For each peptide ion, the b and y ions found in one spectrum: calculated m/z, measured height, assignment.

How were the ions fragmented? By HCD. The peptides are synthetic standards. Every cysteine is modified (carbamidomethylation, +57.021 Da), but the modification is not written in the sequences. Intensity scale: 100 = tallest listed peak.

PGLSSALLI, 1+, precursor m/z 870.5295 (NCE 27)
155.081	5	b2
245.186	3	y2
268.166	13	b3
355.198	25	b4
442.230	9	b5
513.267	46	b6
603.371	3	y6
626.351	100	b7
739.435	59	b8

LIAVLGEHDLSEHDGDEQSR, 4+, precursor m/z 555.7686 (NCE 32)
175.119	11	y1
227.175	40	b2
262.151	3	y2
298.213	10	b3
390.210	6	y3
472.197	17	y8^2
508.882	9	y13^3
519.252	18	y4
570.903	32	y15^3
580.234	5	y10^2
608.598	100	y16^3
634.279	4	y5
636.776	10	y11^2
641.621	26	y17^3
665.300	80	y18^3
691.301	33	y6
694.290	18	y12^2
702.994	9	y19^3
762.819	36	y13^2
806.328	34	y7
827.340	7	y14^2
855.851	69	y15^2
912.393	74	y16^2
943.386	11	y8
961.927	6	y17^2
997.446	3	y18^2
1072.429	4	y9
1159.461	7	y10
1272.545	5	y11
1387.572	4	y12

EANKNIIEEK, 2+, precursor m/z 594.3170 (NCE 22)
147.113	34	y1
201.087	12	b2
276.155	100	y2
315.130	8	b3
405.198	39	y3
437.256	3	y7^2
443.225	7	b4
456.743	5	b8^2
494.277	58	y8^2
518.282	21	y4
521.264	5	b9^2
529.796	43	y9^2
557.268	6	b5
631.366	13	y5
670.352	16	b6
745.409	49	y6
783.436	20	b7
873.504	16	y7
912.479	50	b8
987.547	13	y8
1041.521	26	b9

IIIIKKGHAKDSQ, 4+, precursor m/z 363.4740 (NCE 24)
147.076	7	y1
227.175	26	b2
234.108	3	y2
340.259	2	b3
343.167	1	y6^2
371.212	3	y10^3
371.678	1	y7^2
408.907	53	y11^3
435.725	7	y8^2
446.602	100	y12^3
499.773	27	y9^2
556.315	79	y10^2
612.857	25	y11^2
742.348	3	y7
870.443	4	y8

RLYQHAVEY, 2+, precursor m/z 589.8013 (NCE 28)
182.081	3	y1
270.192	1	b2
311.124	5	y2
349.690	44	b5^2
385.209	100	b6^2
410.192	3	y3
433.256	2	b3
434.743	53	b7^2
481.229	1	y4
499.264	85	b8^2
561.314	12	b4
618.288	3	y5
698.373	14	b5
746.347	1	y6
769.410	20	b6
868.479	17	b7
997.521	3	b8

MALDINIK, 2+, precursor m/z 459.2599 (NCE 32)
147.113	10	y1
203.085	62	b2
260.197	17	y2
316.169	5	b3
358.221	4	y6^2
374.240	36	y3
431.196	4	b4
487.324	48	y4
602.351	64	y5
715.435	100	y6
786.472	87	y7

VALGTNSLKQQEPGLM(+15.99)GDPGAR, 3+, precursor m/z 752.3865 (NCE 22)
171.113	12	b2
175.119	1	y1
246.156	1	y2
284.197	6	b3
303.178	1	y3
341.218	3	b4
360.161	2	y7^2
400.230	38	y4
416.703	2	y8^2
442.266	2	b5
445.213	1	y9^2
493.740	100	y10^2
506.793	1	b10^2
515.257	1	y5
556.309	2	b6
558.261	4	y11^2
570.822	4	b11^2
572.279	9	y6
622.290	1	y12^2
635.344	25	b12^2
643.341	2	b7
683.870	3	b13^2
686.320	2	y13^2
712.381	4	b14^2
719.314	11	y7
750.367	5	y14^2
756.425	3	b8
768.923	4	b15^2
806.909	3	y15^2
832.398	2	y8
842.440	4	b16^2
850.425	4	y16^2
884.520	2	b9
889.420	3	y9
907.447	6	y17^2
928.465	5	b18^2
957.971	5	y18^2
986.472	41	y10
986.481	41	y19^2
1012.579	1	b10
1043.023	6	y20^2
1078.542	1	y21^2
1115.515	2	y11
1140.637	2	b11
1269.680	19	b12